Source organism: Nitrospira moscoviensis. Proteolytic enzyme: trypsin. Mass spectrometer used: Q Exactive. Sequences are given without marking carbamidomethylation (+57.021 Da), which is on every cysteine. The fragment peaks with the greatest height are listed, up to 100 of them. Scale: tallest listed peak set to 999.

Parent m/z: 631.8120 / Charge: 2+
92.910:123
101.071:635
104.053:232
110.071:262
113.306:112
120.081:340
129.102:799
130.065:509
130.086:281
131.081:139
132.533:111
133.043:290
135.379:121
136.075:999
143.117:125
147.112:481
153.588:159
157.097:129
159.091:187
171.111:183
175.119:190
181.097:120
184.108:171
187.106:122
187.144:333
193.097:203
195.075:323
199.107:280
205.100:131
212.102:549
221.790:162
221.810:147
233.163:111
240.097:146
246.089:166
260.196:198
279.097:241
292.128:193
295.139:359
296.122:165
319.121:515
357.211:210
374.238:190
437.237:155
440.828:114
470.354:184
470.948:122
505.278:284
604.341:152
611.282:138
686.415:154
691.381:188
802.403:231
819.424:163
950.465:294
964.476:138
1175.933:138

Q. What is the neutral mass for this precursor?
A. Multiplying (m/z − 1.00728) by 2 gives a neutral mass of 1261.609 Da.

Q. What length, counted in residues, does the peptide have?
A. It contains 11 residues.

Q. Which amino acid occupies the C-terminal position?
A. The residue is lysine (K).

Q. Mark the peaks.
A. imm(Q) at 101.071 | imm(M) at 104.053 | y1-H2O at 129.102 | y1-NH3 at 130.086 | y1 at 147.112 | a2 at 184.108 | b2-NH3 at 195.075 | b2 at 212.102 | y2 at 260.196 | b3-H2O at 295.139 | b3-NH3 at 296.122 | y3-NH3 at 357.211 | y3 at 374.238 | y4 at 505.278 | y5 at 604.341 | y6 at 691.381 | y7-NH3 at 802.403 | y8 at 950.465

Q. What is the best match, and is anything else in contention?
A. NPTMQSVMNLK
Reliability: 99%

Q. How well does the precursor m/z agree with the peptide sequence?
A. The m/z calculates to 631.8152, so the error is -5.1 ppm.

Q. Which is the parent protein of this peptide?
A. Carbamoyltransferase (NITMOv2_0344, A0A0K2G849), residues 441 to 451.

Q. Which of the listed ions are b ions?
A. b2.

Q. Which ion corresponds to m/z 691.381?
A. m/z 691.381: y6, the last 6 residues (SVMNLK), charge 1+.